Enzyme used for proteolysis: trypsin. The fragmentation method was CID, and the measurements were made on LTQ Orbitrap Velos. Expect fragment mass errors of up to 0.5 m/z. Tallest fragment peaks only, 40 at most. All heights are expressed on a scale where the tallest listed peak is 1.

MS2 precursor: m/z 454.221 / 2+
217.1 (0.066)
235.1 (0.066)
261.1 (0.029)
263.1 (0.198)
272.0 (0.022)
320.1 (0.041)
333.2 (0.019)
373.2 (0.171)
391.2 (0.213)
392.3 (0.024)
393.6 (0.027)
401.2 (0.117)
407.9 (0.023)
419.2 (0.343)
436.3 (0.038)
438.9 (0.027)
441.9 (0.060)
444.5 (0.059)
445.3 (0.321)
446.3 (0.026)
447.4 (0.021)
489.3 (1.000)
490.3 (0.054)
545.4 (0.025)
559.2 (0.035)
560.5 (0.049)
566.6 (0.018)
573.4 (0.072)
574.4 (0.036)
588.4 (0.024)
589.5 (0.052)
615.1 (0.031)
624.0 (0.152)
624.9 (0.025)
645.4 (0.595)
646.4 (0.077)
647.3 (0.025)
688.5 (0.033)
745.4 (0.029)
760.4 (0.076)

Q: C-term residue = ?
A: Lysine, K.

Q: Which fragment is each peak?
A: y3 = 261.1; y5 = 489.3; y6 = 588.4; y7 = 645.4; y8 = 760.4; b2 = 263.1; b3 = 320.1; b4 = 419.2; b6 = 647.3; b4-H2O = 401.2; a2 = 235.1; a4 = 391.2; precursor-H2O(2+) = 445.3; y5 M+1 = 490.3; y7 M+1 = 646.4

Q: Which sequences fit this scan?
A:
1) FDGVPMGGK, confident

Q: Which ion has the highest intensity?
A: Ion y5 is the peak at m/z 489.3: the last 5 residues (PMGGK), charge 1+.

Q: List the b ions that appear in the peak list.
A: b2, b3, b4 and b6.

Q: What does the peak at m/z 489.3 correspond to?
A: m/z 489.3 = y5; the last 5 residues (PMGGK), charge 1+.

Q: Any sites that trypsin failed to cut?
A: There are none.